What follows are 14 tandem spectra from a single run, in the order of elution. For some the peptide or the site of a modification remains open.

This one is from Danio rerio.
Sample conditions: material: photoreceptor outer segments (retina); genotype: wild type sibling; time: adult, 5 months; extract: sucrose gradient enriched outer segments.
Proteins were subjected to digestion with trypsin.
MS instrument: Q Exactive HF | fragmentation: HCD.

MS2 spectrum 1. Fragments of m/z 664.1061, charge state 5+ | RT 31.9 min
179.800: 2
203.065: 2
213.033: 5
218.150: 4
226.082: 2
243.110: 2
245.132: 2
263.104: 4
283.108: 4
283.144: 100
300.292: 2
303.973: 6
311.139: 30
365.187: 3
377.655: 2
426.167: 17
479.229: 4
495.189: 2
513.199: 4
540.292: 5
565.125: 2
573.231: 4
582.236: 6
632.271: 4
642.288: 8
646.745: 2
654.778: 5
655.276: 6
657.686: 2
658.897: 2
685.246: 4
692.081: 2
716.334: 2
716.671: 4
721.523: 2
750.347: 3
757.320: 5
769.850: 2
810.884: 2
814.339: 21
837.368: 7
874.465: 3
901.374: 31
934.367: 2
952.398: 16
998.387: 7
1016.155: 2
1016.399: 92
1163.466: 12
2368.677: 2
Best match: NQSEAHSSSLQNQNTAHEQQDEAQLIHDR isolated at M+1
Estimated probability: 60%
Annotation:
b12++: 642.288
b18+++: 655.276
y4: 540.292
b5-NH3: 513.199
y18+++ iso1: 716.671
b2: 243.110
b2-NH3: 226.082
b7++: 377.655
y18+++: 716.334

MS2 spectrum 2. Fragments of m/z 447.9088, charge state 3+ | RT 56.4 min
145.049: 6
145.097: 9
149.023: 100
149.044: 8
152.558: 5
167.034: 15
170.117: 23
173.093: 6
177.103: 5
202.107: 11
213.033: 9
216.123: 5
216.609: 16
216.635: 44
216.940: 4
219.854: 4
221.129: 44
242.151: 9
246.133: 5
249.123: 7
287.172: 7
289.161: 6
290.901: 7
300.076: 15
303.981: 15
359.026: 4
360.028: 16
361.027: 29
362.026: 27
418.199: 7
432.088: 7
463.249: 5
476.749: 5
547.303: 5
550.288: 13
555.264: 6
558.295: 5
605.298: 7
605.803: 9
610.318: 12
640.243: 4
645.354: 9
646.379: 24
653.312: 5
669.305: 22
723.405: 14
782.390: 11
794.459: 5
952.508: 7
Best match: LQFGLINHENR isolated at M+1
Estimated probability: 99%
Annotation:
y5: 669.305
y9++: 550.288
y6: 782.390
y10-NH3++: 605.803
b2: 242.151
y10-H2O++: 605.298
y8: 952.508
y3: 418.199
y2: 289.161
y4: 555.264
y8++: 476.749

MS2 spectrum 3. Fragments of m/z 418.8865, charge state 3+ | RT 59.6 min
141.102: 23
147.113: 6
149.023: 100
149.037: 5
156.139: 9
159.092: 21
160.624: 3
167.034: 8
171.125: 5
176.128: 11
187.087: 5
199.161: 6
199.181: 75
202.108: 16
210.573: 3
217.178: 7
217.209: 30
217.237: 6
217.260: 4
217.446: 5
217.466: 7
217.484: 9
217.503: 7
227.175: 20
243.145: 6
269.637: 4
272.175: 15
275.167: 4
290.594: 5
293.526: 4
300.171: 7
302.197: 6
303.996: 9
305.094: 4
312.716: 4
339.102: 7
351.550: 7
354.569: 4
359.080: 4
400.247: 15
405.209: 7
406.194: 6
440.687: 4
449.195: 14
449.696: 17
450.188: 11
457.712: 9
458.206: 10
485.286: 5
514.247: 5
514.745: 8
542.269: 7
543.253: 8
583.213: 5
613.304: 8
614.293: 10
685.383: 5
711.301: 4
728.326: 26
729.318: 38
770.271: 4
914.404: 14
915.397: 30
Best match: LLIWDAHSGN[Deamidated]K
Estimated probability: 75%
Annotation:
a2: 199.181
y7: 729.318
y8: 915.397
imm. W: 159.092
b2: 227.175
y8-H2O++: 449.195
y6: 614.293
y8++: 458.206
y9++: 514.745
y5: 543.253
y4: 406.194
y1: 147.113
y7-H2O: 711.301

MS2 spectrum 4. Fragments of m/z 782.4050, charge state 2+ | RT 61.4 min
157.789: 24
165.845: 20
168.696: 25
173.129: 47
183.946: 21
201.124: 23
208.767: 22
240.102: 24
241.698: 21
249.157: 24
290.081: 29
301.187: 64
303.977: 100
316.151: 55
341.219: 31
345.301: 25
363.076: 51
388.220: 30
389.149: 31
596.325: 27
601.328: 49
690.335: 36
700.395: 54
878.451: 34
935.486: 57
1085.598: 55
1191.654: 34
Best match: SLDYGSQLVGGVSPGK
Estimated probability: 90%
Annotation:
y3: 301.187
b3: 316.151
y12: 1085.598
y8: 700.395
y7: 601.328
a2: 173.129
internal QLV: 341.219
y4: 388.220
b2: 201.124

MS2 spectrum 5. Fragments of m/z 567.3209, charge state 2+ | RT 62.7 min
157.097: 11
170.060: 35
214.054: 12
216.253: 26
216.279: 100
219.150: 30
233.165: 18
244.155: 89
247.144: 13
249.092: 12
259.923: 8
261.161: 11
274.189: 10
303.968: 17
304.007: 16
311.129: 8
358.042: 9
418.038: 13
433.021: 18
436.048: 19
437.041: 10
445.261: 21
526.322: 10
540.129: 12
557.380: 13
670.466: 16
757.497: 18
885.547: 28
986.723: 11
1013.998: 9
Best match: TM[Oxidation]QSILAVVR
Estimated probability: 95%
Annotation:
y7: 757.497
y6: 670.466
y5: 557.380
b2: 249.092
y2: 274.189

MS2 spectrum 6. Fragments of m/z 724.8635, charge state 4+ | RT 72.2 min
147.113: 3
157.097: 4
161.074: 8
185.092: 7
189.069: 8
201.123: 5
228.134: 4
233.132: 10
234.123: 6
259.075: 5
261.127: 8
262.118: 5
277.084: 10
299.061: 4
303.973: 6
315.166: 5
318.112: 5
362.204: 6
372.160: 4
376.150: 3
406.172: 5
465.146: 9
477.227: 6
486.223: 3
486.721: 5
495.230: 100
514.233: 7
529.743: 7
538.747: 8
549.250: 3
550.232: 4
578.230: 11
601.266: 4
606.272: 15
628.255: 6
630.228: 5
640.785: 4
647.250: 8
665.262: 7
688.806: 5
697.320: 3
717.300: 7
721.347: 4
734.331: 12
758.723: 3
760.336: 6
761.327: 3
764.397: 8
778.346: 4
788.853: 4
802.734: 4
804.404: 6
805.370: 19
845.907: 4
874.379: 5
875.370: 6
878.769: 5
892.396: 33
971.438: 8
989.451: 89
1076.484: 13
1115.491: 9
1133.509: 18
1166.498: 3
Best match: SALAIIRGMEM[Oxidation]LSINFGSPSAQEDSQK
Estimated probability: 45%
Alternatives: SALAIIRGM[Oxidation]EMLSINFGSPSAQEDSQK (40%)
Annotation (first sequence):
y9++: 495.230
y9: 989.451
y8: 892.396
y7: 805.370
y11: 1133.509
y5: 606.272
y10: 1076.484
y6: 734.331
internal M[Oxidation]L-CO: 233.132
internal EM[Oxidation]: 277.084
y11-H2O: 1115.491
internal GMEM[Oxidation]: 465.146
internal GM-CO: 161.074
internal GM: 189.069
y10++: 538.747
y9-H2O: 971.438
internal M[Oxidation]L: 261.127
y10-H2O++: 529.743
internal SP: 185.092
y6-NH3: 717.300
internal NF-CO: 234.123
y4: 477.227
internal PSAQED: 628.255
y3: 362.204
y8-NH3: 875.370
internal NFGS: 406.172
internal SIN: 315.166
y8-H2O: 874.379
internal EM[Oxidation]-H2O: 259.075
y13-H2O++: 688.806
internal NF: 262.118
y9-NH3++: 486.721
internal GME: 318.112
internal LS: 201.123
internal IN: 228.134
y12++: 640.785
y16-NH3++: 845.907
y15-H2O++: 788.853
internal SP-CO: 157.097
y9-H2O++: 486.223
y1: 147.113

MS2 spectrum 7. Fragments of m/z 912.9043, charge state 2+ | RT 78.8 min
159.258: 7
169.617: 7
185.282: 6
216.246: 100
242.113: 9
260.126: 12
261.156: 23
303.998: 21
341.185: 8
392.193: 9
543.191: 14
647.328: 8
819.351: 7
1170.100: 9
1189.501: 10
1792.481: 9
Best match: TSAVYNPC[Carbamidomethyl]IYIC[Trioxidation]MNK
Estimated probability: 40%
Annotation:
y2: 261.156
y4: 543.191
b3: 260.126
y9: 1189.501
y3: 392.193
b3-H2O: 242.113
b4-H2O: 341.185
y6: 819.351

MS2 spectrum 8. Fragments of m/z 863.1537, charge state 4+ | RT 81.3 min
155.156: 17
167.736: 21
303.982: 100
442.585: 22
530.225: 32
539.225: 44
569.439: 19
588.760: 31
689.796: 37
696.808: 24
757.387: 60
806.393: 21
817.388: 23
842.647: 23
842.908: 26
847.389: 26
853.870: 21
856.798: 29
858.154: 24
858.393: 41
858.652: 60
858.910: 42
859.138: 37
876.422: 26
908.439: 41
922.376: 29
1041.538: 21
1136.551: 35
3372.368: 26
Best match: EGSTHNWQHVTDQIGM[Oxidation]FC[Carbamidomethyl]FTGLKPEQVER isolated at M+2
Estimated probability: 60%
Annotation:
y6: 757.387
b9++: 539.225
parent-NH3++++: 858.393
y19++: 1136.551
b9-H2O++: 530.225
b10++: 588.760
b8-H2O: 922.376
parent-H2O++++: 858.154
b12++: 696.808

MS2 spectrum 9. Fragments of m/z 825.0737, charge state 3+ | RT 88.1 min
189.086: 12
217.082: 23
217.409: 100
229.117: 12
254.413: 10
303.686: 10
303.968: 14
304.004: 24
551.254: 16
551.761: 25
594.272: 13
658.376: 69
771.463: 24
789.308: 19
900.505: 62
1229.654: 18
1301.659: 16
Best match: SELDDTQIQAAADDVELPTELAK isolated at M+1
Estimated probability: 60%
Annotation:
y6: 658.376
y8: 900.505
y7: 771.463
b2: 217.082
internal LD: 229.117
a2: 189.086

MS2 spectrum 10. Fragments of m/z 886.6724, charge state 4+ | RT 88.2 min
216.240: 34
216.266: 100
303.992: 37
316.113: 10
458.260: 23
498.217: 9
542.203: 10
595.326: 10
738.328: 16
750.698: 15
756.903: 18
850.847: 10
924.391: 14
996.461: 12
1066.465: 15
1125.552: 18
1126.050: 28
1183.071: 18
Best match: AEDPEPVGEAAIDPADLN[Deamidated]TAEQDQLSSALHPVDK
Estimated probability: 60%
Alternatives: AEDPEPVGEAAIDPADLNTAEQDQ[Deamidated]LSSALHPVDK (15%); AEDPEPVGEAAIDPADLNTAEQ[Deamidated]DQLSSALHPVDK (15%)
Annotation (first sequence):
y21++ iso1: 1126.050
y4: 458.260
y21++: 1125.552
y22++: 1183.071
b7: 738.328
y21+++: 750.698
b11: 1066.465
b9: 924.391
b3: 316.113
b5: 542.203
y5: 595.326

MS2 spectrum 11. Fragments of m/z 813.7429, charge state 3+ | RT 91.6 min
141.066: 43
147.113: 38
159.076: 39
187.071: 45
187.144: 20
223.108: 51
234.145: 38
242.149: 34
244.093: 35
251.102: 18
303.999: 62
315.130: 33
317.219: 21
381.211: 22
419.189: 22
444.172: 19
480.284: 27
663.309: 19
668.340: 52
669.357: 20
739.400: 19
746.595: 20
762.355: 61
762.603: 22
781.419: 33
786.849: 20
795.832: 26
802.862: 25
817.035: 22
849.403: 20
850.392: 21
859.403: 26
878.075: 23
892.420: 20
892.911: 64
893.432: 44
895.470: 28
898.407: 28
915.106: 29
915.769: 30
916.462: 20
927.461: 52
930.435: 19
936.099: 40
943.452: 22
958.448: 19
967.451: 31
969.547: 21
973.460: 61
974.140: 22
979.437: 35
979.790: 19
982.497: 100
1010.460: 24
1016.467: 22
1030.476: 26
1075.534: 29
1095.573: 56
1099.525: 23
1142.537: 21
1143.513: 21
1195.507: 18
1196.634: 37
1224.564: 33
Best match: LQPHEFQGGTFTISNLGMYGIK isolated at M+1
Estimated probability: 85%
Annotation:
y9: 982.497
y18-NH3++: 973.460
y10: 1095.573
y6: 668.340
y1: 147.113
y11: 1196.634
b2: 242.149
b11-H2O: 1224.564
y7: 781.419
y8: 895.470
y4: 480.284
y3: 317.219
b12-H2O++: 663.309

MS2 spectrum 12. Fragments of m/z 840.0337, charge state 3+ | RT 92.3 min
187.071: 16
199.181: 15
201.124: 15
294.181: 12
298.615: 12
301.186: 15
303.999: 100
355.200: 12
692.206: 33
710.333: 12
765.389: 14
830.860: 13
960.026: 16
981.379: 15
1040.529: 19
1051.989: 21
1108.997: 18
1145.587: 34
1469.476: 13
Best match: GGGEDFEDSHGFLEFQNDEIFK isolated at M+1
Estimated probability: 60%
Annotation:
y18++: 1108.997
y6: 765.389
y2: 294.181

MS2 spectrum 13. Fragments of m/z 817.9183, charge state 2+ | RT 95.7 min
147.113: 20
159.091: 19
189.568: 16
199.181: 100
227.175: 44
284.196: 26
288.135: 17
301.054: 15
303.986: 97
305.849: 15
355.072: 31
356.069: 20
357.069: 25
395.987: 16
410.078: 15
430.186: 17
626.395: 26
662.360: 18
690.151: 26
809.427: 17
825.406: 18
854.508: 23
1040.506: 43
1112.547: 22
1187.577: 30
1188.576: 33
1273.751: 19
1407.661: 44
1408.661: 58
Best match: IIGYFSQYTEWVK isolated at M+1
Estimated probability: 99%
Annotation:
a2: 199.181
y11 iso1: 1408.661
y11: 1407.661
b2: 227.175
y8: 1040.506
y9 iso1: 1188.576
y9: 1187.577
b3: 284.196
y1: 147.113
imm. W: 159.091
y6: 825.406
y5: 662.360
b7: 809.427

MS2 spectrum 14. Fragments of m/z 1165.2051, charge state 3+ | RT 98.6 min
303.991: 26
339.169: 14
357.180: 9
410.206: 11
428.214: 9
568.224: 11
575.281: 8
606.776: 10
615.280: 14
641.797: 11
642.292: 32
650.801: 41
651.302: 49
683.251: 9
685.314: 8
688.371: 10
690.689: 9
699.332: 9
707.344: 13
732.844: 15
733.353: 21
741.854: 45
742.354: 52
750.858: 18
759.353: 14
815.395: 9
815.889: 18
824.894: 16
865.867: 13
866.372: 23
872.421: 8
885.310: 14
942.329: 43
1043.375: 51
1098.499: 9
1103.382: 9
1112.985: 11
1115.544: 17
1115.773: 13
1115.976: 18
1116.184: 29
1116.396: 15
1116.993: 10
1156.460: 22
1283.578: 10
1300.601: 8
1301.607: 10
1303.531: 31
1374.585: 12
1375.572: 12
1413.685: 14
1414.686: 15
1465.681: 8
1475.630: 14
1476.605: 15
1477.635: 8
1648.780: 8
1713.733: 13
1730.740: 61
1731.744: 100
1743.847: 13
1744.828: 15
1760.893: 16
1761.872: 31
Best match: QTFQGHTSDINAISFLPSATAFITGSDDC[Carbamidomethyl]TC[Carbamidomethyl]K isolated at M+3
Estimated probability: 90%
Annotation:
y16 iso1: 1731.744
y16: 1730.740
b14-NH3++: 742.354
y9: 1043.375
b12++ iso1: 651.302
b14-H2O++: 741.854
y8: 942.329
b12++: 650.801
b12-NH3++: 642.292
y11: 1303.531
y16++ iso1: 866.372
y10: 1156.460
b14++: 750.858
b15-NH3++: 815.889
b16: 1760.893
b13 iso1: 1414.686
y7: 885.310
b13: 1413.685
y13: 1475.630
b11++: 615.280
b13++: 707.344
b16-NH3: 1743.847
y16-NH3: 1713.733
y16++: 865.867
y12: 1374.585
y4: 568.224
b12-H2O++: 641.797
b11-NH3++: 606.776
b12-NH3: 1283.578
b12 iso1: 1301.607
b10-NH3: 1098.499
y5: 683.251
internal PSATA: 428.214
b6: 699.332
internal PSAT: 357.180
b15-H2O++: 815.395
b12: 1300.601
internal PSATAF: 575.281
b16-NH3++: 872.421